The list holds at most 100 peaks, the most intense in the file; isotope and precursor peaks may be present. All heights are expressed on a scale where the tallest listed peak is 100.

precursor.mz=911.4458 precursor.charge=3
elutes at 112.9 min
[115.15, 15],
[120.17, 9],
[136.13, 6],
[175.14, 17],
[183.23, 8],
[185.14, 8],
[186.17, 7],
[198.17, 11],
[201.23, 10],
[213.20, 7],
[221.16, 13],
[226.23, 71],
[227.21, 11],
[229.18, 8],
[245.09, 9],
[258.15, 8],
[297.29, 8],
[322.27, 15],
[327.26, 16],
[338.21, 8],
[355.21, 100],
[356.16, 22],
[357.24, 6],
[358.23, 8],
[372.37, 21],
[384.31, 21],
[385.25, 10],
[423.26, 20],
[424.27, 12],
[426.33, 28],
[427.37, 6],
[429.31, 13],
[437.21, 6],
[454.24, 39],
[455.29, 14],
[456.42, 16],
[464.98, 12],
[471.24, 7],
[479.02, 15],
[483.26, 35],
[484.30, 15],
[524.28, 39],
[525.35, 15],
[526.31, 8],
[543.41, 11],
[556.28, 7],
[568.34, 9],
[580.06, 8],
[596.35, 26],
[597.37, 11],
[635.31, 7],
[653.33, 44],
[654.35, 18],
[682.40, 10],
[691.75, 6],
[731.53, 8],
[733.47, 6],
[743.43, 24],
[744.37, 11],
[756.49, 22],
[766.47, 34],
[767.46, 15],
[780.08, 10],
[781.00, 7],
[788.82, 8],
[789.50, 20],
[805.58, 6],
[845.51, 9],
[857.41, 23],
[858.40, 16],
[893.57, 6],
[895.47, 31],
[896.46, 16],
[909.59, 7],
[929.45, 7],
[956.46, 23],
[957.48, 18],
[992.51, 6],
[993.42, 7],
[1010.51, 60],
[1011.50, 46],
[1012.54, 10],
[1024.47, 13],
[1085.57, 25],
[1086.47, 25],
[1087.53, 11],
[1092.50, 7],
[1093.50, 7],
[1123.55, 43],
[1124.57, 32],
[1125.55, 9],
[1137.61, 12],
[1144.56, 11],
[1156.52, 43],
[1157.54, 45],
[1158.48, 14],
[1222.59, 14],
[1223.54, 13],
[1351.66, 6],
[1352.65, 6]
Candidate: no reliable match
Precursor neutral mass: 2731.316 Da

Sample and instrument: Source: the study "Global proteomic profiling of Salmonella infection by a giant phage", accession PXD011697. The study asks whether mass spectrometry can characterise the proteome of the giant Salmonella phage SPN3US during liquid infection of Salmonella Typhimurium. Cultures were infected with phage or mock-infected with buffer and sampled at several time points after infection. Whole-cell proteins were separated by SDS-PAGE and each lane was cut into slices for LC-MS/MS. Recorded for this sample: organism: Salmonella enterica serovar Typhimurium; material: cells; medium: M9CA medium with glucose. The peptides result from digestion with trypsin. Data acquired on Orbitrap Fusion Lumos. Fragment tolerance: 0.5 m/z.